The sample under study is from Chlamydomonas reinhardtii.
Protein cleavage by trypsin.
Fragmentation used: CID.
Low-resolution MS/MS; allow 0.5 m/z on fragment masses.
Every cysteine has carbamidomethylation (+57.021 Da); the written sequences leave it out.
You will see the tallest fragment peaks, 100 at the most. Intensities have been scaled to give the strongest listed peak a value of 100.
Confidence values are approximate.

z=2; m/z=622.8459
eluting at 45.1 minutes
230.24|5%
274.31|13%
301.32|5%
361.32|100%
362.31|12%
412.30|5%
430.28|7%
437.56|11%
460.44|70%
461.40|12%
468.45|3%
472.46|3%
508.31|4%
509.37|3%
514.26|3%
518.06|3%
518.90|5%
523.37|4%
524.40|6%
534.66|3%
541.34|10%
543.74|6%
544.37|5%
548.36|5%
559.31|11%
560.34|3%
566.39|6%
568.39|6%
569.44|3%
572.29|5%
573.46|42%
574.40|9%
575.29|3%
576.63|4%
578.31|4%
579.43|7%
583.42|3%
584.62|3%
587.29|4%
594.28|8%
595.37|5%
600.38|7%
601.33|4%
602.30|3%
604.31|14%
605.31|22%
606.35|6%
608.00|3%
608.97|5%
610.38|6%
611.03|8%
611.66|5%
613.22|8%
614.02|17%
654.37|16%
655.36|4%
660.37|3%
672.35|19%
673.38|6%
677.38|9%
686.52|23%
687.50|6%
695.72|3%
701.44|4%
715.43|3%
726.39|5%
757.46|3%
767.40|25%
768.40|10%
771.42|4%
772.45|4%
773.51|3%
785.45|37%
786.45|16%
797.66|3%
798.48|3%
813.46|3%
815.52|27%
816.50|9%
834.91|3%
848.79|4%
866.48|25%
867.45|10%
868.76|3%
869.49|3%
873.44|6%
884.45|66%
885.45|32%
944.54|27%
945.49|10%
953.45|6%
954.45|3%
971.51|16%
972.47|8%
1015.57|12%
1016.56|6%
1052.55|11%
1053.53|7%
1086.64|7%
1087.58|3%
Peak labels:
230.24: b3
274.31: y2
301.32: b4
361.32: y3
362.31: y3 isotope
412.30: b5-H2O
430.28: b5
460.44: y4
461.40: y4 isotope
541.34: b6-H2O
559.31: b6
560.34: b6 isotope
573.46: y5
574.40: y5 isotope
614.02: precursor-H2O++
654.37: b7-H2O
655.36: b7-H2O isotope
672.35: b7
673.38: b7 isotope
686.52: y6
687.50: y6 isotope
757.46: a8
767.40: b8-H2O
768.40: b8-H2O isotope
785.45: b8
786.45: b8 isotope
815.52: y7
816.50: y7 isotope
866.48: b9-H2O
867.45: b9-H2O isotope
884.45: b9
885.45: b9 isotope
944.54: y8
945.49: y8 isotope
953.45: b10-H2O
954.45: b10-H2O isotope
971.51: b10
972.47: b10 isotope
1015.57: y9
1016.56: y9 isotope
1052.55: b11-H2O
1053.53: b11-H2O isotope
1086.64: y10
1087.58: y10 isotope
Sequence: SAAAEELLVSVR - very strong
Monoisotopic mass: 1243.6772 Da | Intensity explained: 73% | Backbone bonds with an ion: 9 of 11 | From protein: NUA/TPR/MLP1-2-like domain-containing protein (CHLRE_11g468356v5, A0A2K3D847) | Species: Chlamydomonas reinhardtii